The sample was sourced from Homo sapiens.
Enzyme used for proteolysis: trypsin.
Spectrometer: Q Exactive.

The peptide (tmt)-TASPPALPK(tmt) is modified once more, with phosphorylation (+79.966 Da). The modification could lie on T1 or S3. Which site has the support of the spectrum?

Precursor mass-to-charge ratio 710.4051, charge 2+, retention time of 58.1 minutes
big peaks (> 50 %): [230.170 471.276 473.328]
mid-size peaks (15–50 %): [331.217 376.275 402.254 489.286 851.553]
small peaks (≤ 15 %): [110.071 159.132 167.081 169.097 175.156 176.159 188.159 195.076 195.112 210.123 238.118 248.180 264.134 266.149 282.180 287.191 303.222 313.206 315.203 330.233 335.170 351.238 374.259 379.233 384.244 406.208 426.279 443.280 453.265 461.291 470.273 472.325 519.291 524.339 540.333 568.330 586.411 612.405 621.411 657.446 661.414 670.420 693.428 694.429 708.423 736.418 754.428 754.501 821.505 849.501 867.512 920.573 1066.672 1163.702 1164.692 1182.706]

It sits on S3: (tmt)-TAS(ph)PPALPK(tmt). Checked against b1 at 331.217 and b2 at 402.254: S3 fits, no fit for T1.

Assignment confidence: 99%
Ion assignments:
y1 +K(tmt)	376.275
y2 +P	473.328
y3 +L	586.411
y4 +A	657.446
y5 +P	754.501
y6 +P	851.553
y6^2	426.279
b1 +(tmt)-T	331.217
b2 +A	402.254
y7-98	920.573
b2-18	384.244
b3-98	471.276
b4-98	568.330
b6-98	736.418
b7-98	849.501
a1	303.222
a2	374.259
precursor-98^2	661.414
int. PA	169.097
int. PP	195.112
int. PPA	266.149
int. PAL	282.180
int. PPAL	379.233
tag ion	230.170